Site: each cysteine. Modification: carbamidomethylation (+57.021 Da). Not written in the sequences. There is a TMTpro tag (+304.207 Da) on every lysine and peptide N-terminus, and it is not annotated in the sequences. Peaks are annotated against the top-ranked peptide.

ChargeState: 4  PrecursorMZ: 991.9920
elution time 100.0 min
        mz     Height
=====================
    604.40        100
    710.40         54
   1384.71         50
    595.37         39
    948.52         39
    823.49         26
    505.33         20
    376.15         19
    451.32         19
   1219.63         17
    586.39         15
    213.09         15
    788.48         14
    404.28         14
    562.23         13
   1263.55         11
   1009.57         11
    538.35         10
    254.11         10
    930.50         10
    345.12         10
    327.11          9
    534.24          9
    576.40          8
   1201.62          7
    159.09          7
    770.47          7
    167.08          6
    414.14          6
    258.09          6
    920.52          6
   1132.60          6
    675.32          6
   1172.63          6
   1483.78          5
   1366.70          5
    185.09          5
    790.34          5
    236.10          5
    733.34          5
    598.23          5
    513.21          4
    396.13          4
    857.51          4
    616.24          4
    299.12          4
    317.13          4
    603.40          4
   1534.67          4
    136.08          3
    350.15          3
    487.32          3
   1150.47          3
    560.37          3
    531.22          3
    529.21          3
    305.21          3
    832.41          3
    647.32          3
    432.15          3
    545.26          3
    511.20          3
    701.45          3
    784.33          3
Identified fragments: y1 = 451.32, y2 = 538.35, y3 = 595.37, y4 = 710.40, y5 = 823.49, y6 = 1009.57, y7 = 1172.63, y9 = 1384.71, y10 = 1483.78, b1 = 404.28, b2 = 505.33, b3 = 604.40, b4 = 701.45, b5 = 788.48, b6 = 948.52, b8 = 1132.60, b9 = 1219.63, y9-H2O = 1366.70, b2-H2O = 487.32, b3-H2O = 586.39, b5-H2O = 770.47, b6-H2O = 930.50, a3 = 576.40, a6 = 920.52, int(PS-H2O) = 167.08, int(PS) = 185.09, int(PD) = 213.09, int(CP) = 258.09, int(PSC-H2O) = 327.11, int(PSC) = 345.12, int(YW) = 350.15, int(PDY) = 376.15, int(SCPS) = 432.15, int(PSCPS) = 529.21, int(PCSSV) = 531.22, int(PDYW) = 562.23, int(PSCPSS) = 616.24, int(PDYWI) = 675.32, int(PDYWID) = 790.34, imm(Y) = 136.08, imm(W) = 159.09, intact tag = 305.21
Assignment: VTVPSCPSSPCSSVTSSTENLVPDYWIDGSK [99%]
Modifications: only the fixed ones
Chemical formula: C159[13C]14H272N38[15N]4O59S2
Intensity explained: 85%
Backbone bonds with an ion: 17 of 30
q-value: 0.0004
Order not shown by the fragments: P7-S8, P10-L21, P23-D24

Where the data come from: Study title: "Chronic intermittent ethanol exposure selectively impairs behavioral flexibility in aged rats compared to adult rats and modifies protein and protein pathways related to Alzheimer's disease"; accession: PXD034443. The sample analysed here came from Rattus norvegicus. The peptides come from proteins digested with trypsin. Spectra were acquired on Q Exactive HF.